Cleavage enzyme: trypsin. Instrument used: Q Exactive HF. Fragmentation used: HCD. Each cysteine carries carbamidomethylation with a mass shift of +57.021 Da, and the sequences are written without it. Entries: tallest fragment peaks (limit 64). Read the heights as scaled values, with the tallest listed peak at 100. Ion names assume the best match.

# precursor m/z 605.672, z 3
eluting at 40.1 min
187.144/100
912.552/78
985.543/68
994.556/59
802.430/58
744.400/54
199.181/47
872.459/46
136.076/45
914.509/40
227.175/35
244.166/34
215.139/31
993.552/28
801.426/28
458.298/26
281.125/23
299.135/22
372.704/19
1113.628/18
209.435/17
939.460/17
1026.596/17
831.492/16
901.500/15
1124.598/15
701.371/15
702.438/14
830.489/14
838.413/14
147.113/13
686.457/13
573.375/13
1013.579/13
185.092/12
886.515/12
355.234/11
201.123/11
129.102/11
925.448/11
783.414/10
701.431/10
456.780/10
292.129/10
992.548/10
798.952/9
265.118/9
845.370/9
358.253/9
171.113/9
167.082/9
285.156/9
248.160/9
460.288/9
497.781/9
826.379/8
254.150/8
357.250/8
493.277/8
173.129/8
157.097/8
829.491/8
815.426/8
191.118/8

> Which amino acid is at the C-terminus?
Lysine (K)

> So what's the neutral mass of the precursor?
1813.994 Da = 3 × (m/z − 1.00728).

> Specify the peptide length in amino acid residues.
It has 16 residues.

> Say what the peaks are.
147.113 is y1 +K; 248.160 is y2 +T; 458.298 is y4 +PL; 802.430 is y7 +TNE; 901.500 is y8 +V; 798.952 is y14++; 801.426 is b7; 914.509 is b8 +L; 1013.579 is b9 +V; 129.102 is y1-H2O; 783.414 is b7-H2O; 191.118 is a2; 886.515 is a8

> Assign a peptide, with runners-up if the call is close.
- FAVRPETLVTNEPLTK 0.99

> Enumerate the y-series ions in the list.
y1, y2, y4, y7, y8 and y14.

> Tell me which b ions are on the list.
b7, b8 and b9.

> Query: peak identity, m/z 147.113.
m/z 147.113 corresponds to y1, i.e. the last residue (K), charge 1+.